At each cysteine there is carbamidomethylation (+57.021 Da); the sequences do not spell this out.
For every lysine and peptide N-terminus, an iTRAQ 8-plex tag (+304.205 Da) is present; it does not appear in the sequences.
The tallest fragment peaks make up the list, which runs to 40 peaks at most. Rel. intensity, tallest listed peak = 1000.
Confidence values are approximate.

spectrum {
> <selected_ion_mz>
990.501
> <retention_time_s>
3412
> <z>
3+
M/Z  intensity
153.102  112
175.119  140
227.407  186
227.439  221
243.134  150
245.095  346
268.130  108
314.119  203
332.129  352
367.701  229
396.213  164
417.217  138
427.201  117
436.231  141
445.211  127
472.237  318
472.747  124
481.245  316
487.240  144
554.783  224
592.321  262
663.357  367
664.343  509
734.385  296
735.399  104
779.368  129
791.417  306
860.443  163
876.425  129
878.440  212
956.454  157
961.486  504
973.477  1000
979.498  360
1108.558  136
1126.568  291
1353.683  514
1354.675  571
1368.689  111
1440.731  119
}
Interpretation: GTEAAGSTFLEAIPM(+15.99)SLPPDVEFNR
How sure: likely
Alternative assignments: GTEAAGSTFLEAIP(+15.99)MSLPPDVEFNR (long shot)
The fragments leave the site open.
Neutral mass: 2968.481 Da
Fragment annotation for the leading candidate: y1 = 175.119 | internal-LE = 243.134 | internal-PM(+15.99) = 245.095 | internal-PM(+15.99)S-H2O = 314.119 | internal-PM(+15.99)S = 332.129 | y3 = 436.231 | internal-IPM(+15.99)S = 445.211 | y8^2+ = 487.240 | b3 = 592.321 | b4 = 663.357 | y5 = 664.343 | b5 = 734.385 | y6 = 779.368 | b6 = 791.417 | b7-H2O = 860.443 | y7 = 876.425 | b7 = 878.440 | y8-NH3 = 956.454 | b8-H2O = 961.486 | y8 = 973.477 | b8 = 979.498 | b9-H2O = 1108.558 | b9 = 1126.568 | y12-CH4SO = 1353.683 | y12-CH4SO isotope = 1354.675 | b11 = 1368.689

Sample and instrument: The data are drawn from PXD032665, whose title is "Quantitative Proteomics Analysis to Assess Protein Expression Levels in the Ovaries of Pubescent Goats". Biological source: Capra hircus. Recorded for this sample: strain: Anhui white goat; material: ovary; itraq mix: prepubertal and pubertal ovaries. Peptides were generated by digestion with trypsin. MS used: Q Exactive HF.